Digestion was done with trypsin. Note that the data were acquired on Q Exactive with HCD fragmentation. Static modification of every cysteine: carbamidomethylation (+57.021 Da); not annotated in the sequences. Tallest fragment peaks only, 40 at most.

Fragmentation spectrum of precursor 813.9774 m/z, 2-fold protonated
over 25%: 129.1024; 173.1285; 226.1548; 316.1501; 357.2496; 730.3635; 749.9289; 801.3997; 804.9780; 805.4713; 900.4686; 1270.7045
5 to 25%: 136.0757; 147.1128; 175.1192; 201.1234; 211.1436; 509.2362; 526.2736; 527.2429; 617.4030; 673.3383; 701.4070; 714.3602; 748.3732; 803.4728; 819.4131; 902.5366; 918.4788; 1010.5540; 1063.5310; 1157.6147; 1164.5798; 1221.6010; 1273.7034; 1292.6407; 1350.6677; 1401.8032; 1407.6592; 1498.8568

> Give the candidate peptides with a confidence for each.
KPKEELVADFLPLK
P(correct): 99%

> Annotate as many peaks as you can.
y3 357.25
b11 1270.70
prec-NH3^2+ 805.47
prec-H2O^2+ 804.98
b2 226.15
y13^2+ 749.93
y1-H2O 129.10
y1 147.11
y5 617.40
b9 1010.55
y12^2+ 701.41
y12 1401.80
y11 1273.70
y8 902.54
internal LP 211.14
y7 803.47
b10 1157.61
y13 1498.86

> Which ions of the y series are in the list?
y1, y3, y5, y7, y8, y11, y12 and y13.

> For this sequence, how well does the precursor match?
Calc. m/z 813.9769, error +0.6 ppm.